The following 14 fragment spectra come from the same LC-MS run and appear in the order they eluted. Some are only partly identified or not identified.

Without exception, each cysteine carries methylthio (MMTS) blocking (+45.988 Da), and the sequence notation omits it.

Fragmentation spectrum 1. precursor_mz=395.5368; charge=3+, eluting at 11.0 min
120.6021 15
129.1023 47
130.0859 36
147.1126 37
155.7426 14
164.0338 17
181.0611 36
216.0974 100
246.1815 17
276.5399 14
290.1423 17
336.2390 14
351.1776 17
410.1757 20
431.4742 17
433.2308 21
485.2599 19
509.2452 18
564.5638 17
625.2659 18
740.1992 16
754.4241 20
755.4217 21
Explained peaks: y1 at 147.1126, y2 at 246.1815, y7 at 754.4241, y9^2+ at 485.2599, b2 at 216.0974, y1-H2O at 129.1023, y1-NH3 at 130.0859, y8-NH3^2+ at 433.2308, int. HNV at 351.1776, int. SAHN at 410.1757
Sequence: SQSQSAHNVVK (leaning, 80%)

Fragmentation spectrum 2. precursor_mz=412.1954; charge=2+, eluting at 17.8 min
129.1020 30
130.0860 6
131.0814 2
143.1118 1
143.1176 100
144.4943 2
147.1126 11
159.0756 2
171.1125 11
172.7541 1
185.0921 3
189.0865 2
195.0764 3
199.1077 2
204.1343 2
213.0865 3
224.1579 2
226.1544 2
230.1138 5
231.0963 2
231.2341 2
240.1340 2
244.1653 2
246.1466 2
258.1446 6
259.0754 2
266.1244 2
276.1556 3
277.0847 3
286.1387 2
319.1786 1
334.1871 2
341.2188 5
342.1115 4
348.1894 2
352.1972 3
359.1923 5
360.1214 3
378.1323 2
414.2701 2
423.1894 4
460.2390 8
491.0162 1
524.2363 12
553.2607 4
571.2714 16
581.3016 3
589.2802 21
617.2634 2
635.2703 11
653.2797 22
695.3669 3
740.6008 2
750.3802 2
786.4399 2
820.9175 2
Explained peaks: y1 at 147.1126, y2 at 276.1556, y3 at 423.1894, y4 at 524.2363, y5 at 653.2797, b2 at 171.1125, y1-H2O at 129.1020, y1-NH3 at 130.0860, y2-H2O at 258.1446, y3-CH4SO at 359.1923, y4-CH4SO at 460.2390, y5-CH4SO at 589.2802, y5-H2O at 635.2703, a2 at 143.1176, int. ET-H2O at 213.0865, int. ET at 231.0963, int. M(+15.99)E-H2O at 259.0754, int. M(+15.99)E at 277.0847, int. ETM(+15.99)-H2O at 360.1214, int. ETM(+15.99) at 378.1323
Sequence: GIETM(+15.99)EK (fairly confident, 90%)
Mass error: -3.7 ppm

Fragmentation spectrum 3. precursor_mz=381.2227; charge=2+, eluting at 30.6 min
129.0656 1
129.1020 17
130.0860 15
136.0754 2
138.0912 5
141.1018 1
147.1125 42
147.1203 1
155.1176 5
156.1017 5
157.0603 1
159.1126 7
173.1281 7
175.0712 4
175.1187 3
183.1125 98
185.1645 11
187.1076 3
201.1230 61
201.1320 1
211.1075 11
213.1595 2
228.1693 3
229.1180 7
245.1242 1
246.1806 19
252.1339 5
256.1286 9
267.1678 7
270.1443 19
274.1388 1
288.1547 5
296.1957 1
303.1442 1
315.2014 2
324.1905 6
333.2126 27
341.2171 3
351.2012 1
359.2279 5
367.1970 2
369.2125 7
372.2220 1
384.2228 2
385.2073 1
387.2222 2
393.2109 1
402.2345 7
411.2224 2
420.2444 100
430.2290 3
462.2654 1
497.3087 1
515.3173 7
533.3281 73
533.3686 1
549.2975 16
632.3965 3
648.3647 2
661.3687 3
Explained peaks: y1 at 147.1125, y2 at 246.1806, y3 at 333.2126, y4 at 420.2444, y5 at 533.3281, y5^2+ at 267.1678, y6 at 632.3965, b2 at 229.1180, y1-H2O at 129.1020, y1-NH3 at 130.0860, y2-H2O at 228.1693, y3-H2O at 315.2014, y4-H2O at 402.2345, y5-H2O at 515.3173, b2-H2O at 211.1075, b3-H2O at 324.1905, b4-H2O at 411.2224, a2 at 201.1230, precursor-H2O^2+ at 372.2220, int. SS-H2O at 157.0603, int. SV-CO at 159.1126, int. SS at 175.0712, int. VL-CO at 185.1645, int. SV at 187.1076, int. VL at 213.1595, int. SSV-H2O at 256.1286, int. LSS-H2O at 270.1443, int. SSV at 274.1388, int. LSS at 288.1547, int. VLSS at 387.2222
Sequence: EVLSSVK (confident, 98%)
Mass error: -2.9 ppm

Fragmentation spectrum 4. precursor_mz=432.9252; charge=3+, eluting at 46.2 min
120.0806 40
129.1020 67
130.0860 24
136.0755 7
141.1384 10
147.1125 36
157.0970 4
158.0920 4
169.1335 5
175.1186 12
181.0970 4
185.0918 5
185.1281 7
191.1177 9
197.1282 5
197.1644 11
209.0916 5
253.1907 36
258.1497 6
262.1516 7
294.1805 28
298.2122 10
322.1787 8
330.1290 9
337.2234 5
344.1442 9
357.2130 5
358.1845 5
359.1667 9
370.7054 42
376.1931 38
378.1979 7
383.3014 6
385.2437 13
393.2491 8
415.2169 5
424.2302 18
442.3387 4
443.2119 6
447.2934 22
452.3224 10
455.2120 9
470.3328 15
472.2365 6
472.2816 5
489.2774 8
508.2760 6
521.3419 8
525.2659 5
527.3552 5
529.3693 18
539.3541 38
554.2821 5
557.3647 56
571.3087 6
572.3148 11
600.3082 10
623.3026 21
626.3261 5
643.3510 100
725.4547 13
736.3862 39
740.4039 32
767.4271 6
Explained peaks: y1 at 147.1125, y5 at 557.3647, y7 at 725.4547, b2^2+ at 129.1020, b4 at 572.3148, b6 at 740.4039, b6^2+ at 370.7054, y1-NH3 at 130.0860, y5-H2O at 539.3541
Sequence: KKWEPAPISLK (doubtful, 30%)
Probable co-eluting peptide: KLDDVFK/2 at m/z 432.74, with y2 at 294.1805, b3 at 357.2130, y3 at 393.2491, b4 at 472.2365, y4 at 508.2760, b5 at 571.3087, y5 at 623.3026, y6 at 736.3862

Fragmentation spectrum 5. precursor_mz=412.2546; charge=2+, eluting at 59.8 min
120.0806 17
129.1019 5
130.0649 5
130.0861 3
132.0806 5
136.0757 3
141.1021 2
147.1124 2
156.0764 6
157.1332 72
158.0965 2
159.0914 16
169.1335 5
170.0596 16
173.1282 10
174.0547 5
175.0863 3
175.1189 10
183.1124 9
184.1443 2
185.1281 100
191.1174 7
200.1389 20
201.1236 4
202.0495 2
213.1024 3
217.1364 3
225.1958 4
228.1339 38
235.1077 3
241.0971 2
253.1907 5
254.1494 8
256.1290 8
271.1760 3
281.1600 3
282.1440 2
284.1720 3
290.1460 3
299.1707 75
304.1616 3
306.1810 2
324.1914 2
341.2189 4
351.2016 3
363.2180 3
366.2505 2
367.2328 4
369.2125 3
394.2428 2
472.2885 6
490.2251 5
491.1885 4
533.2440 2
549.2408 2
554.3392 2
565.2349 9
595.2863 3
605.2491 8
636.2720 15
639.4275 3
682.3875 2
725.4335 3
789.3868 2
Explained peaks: none
Sequence: no confident match

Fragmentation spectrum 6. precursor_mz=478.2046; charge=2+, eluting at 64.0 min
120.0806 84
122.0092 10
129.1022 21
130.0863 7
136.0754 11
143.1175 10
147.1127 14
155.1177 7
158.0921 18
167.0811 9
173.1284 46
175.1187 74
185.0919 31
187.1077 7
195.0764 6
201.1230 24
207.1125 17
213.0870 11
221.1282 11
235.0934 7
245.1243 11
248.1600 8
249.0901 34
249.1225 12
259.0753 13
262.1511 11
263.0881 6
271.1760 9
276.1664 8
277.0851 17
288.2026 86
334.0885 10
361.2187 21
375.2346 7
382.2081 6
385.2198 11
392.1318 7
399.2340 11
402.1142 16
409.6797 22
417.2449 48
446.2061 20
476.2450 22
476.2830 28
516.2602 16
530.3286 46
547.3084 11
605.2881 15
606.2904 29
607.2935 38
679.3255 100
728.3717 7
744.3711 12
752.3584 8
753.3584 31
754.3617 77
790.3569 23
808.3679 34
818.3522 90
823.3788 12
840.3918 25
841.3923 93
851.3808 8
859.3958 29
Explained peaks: y1 at 175.1187, y2 at 288.2026, y3 at 417.2449, y4 at 530.3286, y5 at 679.3255, y6 at 808.3679, b2 at 277.0851, y1-NH3 at 158.0921, y2-NH3 at 271.1760, y3-H2O at 399.2340, y6-H2O at 790.3569, b2-CH4SO at 213.0870, b2-H2O at 259.0753, a2 at 249.0901, precursor-CH4SO^2+ at 446.2061, int. ECL at 392.1318
Sequence: M(+15.99)ECLELR (confident, 98%)
Mass error: -2.8 ppm
Probable co-eluting peptide: LSFEDVSR/2 at m/z 476.74, with b2 at 201.1230, y2 at 262.1511, y3 at 361.2187, y4 at 476.2450, y5 at 605.2881, y6 at 752.3584

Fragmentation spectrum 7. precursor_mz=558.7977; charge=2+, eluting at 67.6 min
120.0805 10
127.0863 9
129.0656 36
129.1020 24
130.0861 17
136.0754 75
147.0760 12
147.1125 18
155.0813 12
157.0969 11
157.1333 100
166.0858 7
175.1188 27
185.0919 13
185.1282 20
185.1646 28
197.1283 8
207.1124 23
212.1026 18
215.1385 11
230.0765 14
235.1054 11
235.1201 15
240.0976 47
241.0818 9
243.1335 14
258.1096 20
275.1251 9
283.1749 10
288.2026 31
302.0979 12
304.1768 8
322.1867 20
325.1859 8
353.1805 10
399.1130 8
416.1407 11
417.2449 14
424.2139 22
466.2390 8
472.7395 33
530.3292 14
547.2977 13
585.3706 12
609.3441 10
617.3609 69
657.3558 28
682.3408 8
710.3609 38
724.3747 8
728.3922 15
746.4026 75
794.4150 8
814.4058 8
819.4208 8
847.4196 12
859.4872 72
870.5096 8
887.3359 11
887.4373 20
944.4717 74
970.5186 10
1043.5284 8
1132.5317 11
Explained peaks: y1 at 175.1188, y2 at 288.2026, y3 at 417.2449, y4 at 530.3292, y5 at 617.3609, y6 at 746.4026, y7 at 859.4872, b2 at 258.1096, y6-H2O at 728.3922, y8-NH3 at 970.5186, b2-H2O at 240.0976, b2-NH3 at 241.0818, b3-H2O at 353.1805, b6-H2O at 682.3408
Sequence: EQLESLELR (confident, 99%)
Mass error: -1.3 ppm

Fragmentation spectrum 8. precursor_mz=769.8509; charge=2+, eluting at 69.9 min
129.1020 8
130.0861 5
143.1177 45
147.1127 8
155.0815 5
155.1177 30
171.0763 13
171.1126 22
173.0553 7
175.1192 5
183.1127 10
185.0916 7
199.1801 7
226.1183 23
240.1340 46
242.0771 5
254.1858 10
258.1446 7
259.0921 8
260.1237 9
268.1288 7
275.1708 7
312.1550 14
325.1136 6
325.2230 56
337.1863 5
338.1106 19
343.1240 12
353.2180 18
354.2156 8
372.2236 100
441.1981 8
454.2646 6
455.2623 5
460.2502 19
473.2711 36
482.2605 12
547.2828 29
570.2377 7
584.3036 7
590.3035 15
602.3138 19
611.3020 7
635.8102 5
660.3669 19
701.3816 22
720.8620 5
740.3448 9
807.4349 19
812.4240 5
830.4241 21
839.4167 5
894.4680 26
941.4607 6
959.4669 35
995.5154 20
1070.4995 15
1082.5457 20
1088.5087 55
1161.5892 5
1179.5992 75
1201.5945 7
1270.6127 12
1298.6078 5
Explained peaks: none
Sequence: unassigned

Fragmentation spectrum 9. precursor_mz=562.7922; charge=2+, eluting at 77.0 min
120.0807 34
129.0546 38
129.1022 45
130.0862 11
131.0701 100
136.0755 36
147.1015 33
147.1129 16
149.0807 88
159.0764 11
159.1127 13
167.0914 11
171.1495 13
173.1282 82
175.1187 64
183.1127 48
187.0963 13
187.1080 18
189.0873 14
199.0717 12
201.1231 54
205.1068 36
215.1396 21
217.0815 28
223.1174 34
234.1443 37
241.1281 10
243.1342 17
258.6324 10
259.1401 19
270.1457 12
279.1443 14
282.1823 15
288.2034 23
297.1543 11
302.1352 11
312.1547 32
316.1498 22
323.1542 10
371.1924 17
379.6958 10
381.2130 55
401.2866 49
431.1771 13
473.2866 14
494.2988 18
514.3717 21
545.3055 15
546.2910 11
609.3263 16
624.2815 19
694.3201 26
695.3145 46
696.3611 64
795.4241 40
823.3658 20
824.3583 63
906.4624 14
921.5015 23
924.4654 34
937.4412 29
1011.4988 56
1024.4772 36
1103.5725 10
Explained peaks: y1 at 147.1129, y2 at 234.1443, y3 at 381.2130, y4 at 494.2988, y5 at 609.3263, y6 at 696.3611, y7 at 795.4241, y8 at 924.4654, y9 at 1011.4988, b2 at 201.1231, y1-H2O at 129.1022, y1-NH3 at 130.0862, y8-H2O at 906.4624, b2-H2O at 183.1127, b3-H2O at 312.1547, a2 at 173.1282, int. VSD at 302.1352, int. SEV at 316.1498, int. EVSD at 431.1771, immonium F at 120.0807
Sequence: LSEVSDIFSK (confident, 99%)
Mass error: -5.6 ppm

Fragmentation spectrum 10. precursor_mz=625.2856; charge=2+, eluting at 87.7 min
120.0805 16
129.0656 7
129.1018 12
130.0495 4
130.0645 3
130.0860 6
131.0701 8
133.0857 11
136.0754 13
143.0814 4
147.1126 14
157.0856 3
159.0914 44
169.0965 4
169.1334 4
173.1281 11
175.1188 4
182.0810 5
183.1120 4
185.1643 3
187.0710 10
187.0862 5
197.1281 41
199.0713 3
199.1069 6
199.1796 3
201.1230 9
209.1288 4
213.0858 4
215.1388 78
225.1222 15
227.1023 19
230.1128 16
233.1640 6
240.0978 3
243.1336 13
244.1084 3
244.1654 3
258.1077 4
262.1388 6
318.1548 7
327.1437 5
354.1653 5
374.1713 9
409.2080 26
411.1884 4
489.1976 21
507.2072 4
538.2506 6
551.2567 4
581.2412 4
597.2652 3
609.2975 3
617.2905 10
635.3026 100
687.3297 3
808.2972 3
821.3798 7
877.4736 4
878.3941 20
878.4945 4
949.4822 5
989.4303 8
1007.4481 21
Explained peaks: y1 at 147.1126, y2 at 262.1388, y3 at 409.2080, y4 at 538.2506, y5 at 635.3026, y5^2+ at 318.1548, y6 at 821.3798, y8 at 1007.4481, b2 at 243.1336, y1-H2O at 129.1018, y1-NH3 at 130.0860, y5-H2O at 617.2905, y8-H2O at 989.4303, b2-H2O at 225.1222, b3-H2O at 354.1653, b5-H2O at 597.2652, a2 at 215.1388, int. EG at 187.0710, int. PE-CO at 199.1069, int. PE at 227.1023, int. GW at 244.1084, int. PEF at 374.1713, int. PEFD at 489.1976, immonium F at 120.0805, immonium W at 159.0914
Sequence: EIEGWPEFDK (fairly confident, 90%)
Mass error: -7.7 ppm

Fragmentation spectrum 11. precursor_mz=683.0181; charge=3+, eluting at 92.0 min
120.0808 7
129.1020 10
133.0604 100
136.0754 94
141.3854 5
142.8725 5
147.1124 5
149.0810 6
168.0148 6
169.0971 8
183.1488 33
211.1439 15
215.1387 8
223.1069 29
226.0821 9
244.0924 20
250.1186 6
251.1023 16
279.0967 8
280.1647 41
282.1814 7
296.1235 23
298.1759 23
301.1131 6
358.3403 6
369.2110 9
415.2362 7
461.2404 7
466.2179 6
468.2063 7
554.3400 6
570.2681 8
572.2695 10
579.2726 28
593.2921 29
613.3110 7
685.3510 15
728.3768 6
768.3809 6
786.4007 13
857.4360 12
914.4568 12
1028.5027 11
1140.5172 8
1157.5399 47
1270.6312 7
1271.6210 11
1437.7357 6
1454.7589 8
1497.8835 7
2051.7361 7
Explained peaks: none
Sequence: no confident match

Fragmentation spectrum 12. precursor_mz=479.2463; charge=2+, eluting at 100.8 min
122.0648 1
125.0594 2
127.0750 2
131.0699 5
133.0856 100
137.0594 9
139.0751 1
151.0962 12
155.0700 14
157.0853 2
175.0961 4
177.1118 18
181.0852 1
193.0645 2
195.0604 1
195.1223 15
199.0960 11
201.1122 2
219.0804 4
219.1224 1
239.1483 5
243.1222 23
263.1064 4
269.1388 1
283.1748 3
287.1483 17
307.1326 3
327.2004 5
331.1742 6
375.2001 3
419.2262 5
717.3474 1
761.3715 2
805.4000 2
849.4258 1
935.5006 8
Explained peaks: none
Sequence: none found

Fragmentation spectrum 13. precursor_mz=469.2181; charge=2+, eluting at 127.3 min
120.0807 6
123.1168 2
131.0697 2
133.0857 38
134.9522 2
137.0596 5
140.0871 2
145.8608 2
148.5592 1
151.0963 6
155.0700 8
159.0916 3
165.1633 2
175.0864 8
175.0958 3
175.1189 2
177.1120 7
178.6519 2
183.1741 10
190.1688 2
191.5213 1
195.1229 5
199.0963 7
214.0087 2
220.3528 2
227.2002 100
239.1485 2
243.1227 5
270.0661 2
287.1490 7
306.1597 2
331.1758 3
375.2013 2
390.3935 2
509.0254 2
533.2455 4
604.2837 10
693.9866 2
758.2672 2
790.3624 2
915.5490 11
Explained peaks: none
Sequence: no reliable match

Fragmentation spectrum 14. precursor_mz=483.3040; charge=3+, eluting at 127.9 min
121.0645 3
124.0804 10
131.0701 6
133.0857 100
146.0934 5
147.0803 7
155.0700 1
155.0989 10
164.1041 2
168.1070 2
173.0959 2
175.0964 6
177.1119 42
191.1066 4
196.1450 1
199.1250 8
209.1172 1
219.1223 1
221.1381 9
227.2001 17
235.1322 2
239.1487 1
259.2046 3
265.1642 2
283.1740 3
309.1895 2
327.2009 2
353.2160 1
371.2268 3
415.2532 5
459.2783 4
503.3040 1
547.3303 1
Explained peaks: none
Sequence: no reliable match

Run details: Material from Marchantia polymorpha was analysed. The peptides come from proteins digested with trypsin. Acquired on Orbitrap Exploris 480 with HCD.